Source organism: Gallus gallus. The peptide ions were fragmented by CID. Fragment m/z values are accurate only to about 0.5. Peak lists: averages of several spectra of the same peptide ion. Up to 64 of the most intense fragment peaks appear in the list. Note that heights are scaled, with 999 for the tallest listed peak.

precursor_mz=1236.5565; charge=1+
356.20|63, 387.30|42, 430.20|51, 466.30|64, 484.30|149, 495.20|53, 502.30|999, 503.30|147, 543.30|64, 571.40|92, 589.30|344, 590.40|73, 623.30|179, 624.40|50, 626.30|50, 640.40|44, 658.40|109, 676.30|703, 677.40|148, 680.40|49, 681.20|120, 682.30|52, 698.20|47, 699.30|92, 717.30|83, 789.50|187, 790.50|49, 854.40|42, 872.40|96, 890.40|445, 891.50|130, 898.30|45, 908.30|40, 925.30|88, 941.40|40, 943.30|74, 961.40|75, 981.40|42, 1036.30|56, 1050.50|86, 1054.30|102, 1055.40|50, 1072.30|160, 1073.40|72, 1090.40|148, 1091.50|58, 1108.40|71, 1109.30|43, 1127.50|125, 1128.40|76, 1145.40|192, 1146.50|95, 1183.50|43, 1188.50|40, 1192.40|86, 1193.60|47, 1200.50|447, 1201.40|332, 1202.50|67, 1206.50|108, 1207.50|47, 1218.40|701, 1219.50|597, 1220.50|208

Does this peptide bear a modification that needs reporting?
Yes, record carbamidomethylation on C2.

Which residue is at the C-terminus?
That is lysine (K).

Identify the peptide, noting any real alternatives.
WC(cam)TISSPEEK, 99%

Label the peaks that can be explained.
[(502.30, "y4"), (676.30, "y6"), (1218.40, "p-H2O"), (890.40, "y8"), (589.30, "y5"), (789.50, "y7"), (1072.30, "b9-H2O"), (484.30, "y4-H2O"), (677.40, "y6+i"), (1090.40, "b9"), (503.30, "y4+i"), (891.50, "y8+i"), (658.40, "y6-H2O"), (872.40, "y8-H2O"), (1050.50, "y9"), (717.30, "b6-H2O"), (590.40, "y5+i"), (1073.40, "b9-H2O+i"), (1091.50, "b9+i"), (790.50, "y7+i")]

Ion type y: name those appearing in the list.
y4, y5, y6, y7, y8 and y9.